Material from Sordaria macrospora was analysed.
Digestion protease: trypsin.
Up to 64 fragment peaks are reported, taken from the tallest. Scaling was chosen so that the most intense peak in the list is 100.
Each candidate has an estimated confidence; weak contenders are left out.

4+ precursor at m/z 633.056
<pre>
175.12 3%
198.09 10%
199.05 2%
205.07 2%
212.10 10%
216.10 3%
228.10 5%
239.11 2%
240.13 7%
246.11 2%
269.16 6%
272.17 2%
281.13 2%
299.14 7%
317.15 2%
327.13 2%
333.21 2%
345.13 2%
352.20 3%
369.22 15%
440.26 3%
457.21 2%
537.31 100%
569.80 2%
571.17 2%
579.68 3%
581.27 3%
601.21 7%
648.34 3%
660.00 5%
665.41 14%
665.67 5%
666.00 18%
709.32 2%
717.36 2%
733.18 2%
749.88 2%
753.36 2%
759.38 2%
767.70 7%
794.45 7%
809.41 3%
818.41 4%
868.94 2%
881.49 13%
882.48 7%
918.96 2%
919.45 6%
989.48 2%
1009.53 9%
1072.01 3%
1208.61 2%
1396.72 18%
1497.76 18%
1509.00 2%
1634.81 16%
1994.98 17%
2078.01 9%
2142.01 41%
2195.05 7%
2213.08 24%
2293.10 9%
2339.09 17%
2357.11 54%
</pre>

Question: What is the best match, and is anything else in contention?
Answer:
  ATGSAM(ox)GTTTHTTSAQQSEKPAPPR	almost certain, 99%

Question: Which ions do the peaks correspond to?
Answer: y1 = 175.12, int QS-18 = 198.09, int M(ox)G = 205.07, b3-18 = 212.10, int QS = 216.10, int TGS-18 = 228.10, int TH = 239.11, int TGS = 246.11, y5(2+) = 269.16, y2 = 272.17, b4-18 = 299.14, b4 = 317.15, y6(2+) = 333.21, y3-17 = 352.20, y3 = 369.22, y4 = 440.26, y5 = 537.31, y12(2+) = 648.34, y6 = 665.41, y19(3+) = 665.67, y7 = 794.45, y15-17(2+) = 809.41, y8 = 881.49, y17(2+) = 918.96, y19-17(2+) = 989.48, y9 = 1009.53, b22-18(2+) = 1072.01, y13 = 1396.72, y14 = 1497.76, y15 = 1634.81, y19 = 1994.98, y20-64 = 2078.01, y20 = 2142.01, y21-18 = 2195.05, y21 = 2213.08, y23-64 = 2293.10, y23-18 = 2339.09, y23 = 2357.11